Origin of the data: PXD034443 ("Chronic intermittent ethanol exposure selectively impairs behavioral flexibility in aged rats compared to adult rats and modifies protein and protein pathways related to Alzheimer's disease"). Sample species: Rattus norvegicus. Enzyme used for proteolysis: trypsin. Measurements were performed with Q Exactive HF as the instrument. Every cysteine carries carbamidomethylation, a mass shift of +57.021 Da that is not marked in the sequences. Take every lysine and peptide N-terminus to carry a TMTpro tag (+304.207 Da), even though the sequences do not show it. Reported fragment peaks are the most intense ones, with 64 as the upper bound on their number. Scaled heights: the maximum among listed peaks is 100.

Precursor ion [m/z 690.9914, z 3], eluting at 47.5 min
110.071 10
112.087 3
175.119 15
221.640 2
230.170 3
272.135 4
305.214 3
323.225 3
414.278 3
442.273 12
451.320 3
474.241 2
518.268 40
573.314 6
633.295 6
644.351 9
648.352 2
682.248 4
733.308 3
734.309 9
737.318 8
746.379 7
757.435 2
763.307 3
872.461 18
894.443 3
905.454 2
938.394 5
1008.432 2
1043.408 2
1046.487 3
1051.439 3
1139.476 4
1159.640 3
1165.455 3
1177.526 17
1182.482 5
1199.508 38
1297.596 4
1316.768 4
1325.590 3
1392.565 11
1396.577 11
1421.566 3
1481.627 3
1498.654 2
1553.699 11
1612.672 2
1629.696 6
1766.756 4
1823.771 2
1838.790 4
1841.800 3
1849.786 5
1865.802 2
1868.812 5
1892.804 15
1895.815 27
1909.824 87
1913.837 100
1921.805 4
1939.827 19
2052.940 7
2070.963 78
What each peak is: 2070.963 [precursor] | 518.268 [y4] | 1177.526 [y10] | 175.119 [y1] | 442.273 [b1] | 1553.699 [b11] | 110.071 [imm H] | 644.351 [b3] | 746.379 [y6] | 573.314 [b2] | 1629.696 [y14] | 633.295 [y5] | 272.135 [y2-NH3] | 1297.596 [a9] | 894.443 [b5] | 1046.487 [y9] | 305.214 [tag ion] | 112.087 [imm R-NH3] | 1325.590 [b9] | 414.278 [a1] | 1481.627 [y13-NH3] | 1498.654 [y13] | 1612.672 [y14-NH3] | 757.435 [b4] | 221.640 [b1 2+]
Possible sequences: {"HMALDMGNEIDTQNR with a sodium ion in place of a proton (+21.982 Da); the site is not settled": "90%"}
Source protein: Synaptosomal-associated protein 25 (Snap25, P60881)
Location: 162-176